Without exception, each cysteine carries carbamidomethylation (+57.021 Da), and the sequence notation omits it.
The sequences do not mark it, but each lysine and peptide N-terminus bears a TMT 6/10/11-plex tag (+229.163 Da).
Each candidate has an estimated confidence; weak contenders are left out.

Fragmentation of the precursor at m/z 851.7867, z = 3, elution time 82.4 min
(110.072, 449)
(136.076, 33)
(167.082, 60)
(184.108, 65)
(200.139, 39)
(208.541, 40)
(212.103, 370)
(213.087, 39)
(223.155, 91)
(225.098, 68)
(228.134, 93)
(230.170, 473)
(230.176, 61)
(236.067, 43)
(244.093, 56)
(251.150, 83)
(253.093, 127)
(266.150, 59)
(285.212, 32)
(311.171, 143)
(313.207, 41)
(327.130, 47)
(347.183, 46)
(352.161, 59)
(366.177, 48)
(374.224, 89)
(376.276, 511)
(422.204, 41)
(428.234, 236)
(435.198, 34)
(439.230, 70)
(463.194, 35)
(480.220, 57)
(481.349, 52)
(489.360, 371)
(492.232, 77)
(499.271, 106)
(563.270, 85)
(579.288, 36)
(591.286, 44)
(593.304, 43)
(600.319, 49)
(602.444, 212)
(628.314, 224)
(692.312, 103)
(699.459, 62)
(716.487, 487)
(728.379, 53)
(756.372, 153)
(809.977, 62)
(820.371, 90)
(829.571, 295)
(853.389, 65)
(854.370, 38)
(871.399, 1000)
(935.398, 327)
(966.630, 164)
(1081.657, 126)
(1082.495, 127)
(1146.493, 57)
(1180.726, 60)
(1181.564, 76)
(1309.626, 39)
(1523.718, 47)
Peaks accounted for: y1 +K 376.276; y2 +L 489.360; y3 +L 602.444; y4 +N 716.487; y5 +L 829.571; y6 +H 966.630; y7 +D 1081.657; y8 +V 1180.726; y12++ 809.977; b2 +M(ox)D 492.232; b3 +A 563.270; b4 +E 692.312; b5 +Q 820.371; b6 +D 935.398; b8 +PN 1146.493; y4-NH3 699.459; b2-CH4SO 428.234; b3-CH4SO 499.271; b4-CH4SO 628.314; b5-CH4SO 756.372; b6-CH4SO 871.399; b8-CH4SO 1082.495; b9-CH4SO 1181.564; b10-CH4SO 1309.626; b12-CH4SO 1523.718; b13-NH3++ 854.370; PN-CO internal 184.108; VQ-CO internal 200.139; PN internal 212.103; DP internal 213.087; HL-CO internal 223.155; DH-CO internal 225.098; VQ internal 228.134; QD internal 244.093; HL internal 251.150; DH internal 253.093; PNV internal 311.171; DPN internal 327.130; VDH internal 352.161; DHL internal 366.177; PNVQ internal 439.230; QVDH internal 480.220; imm. H 110.072; whole tag 230.170
Putative IDs:
* M(ox)DAEQDPNVQVDHLNLLK	very strong, 99%
PTMs: oxidation on M1; Chemical formula: C104[13C]8H183N27[15N]2O36S; Monoisotopic mass: 2552.3310 Da; Mass error: +2.8 ppm; Intensity explained: 89%; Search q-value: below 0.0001; Protein: Nucleobindin-1 (NUCB1, Q02818); Position in protein: 119-136; Taxon: Homo sapiens; Neutral mass: 2552.338 Da; Order not fixed by the main ion series: M1-D2, P7-N8, V9-Q10

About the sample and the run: The sample analysed here came from Homo sapiens. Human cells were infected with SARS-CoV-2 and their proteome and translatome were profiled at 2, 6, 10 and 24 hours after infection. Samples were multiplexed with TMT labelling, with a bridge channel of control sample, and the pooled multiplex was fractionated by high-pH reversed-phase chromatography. Sample details: run type: fraction series; material: cells; fraction: 3. The proteins underwent trypsin digestion. Which instrument and fragmentation? Q Exactive HF and HCD.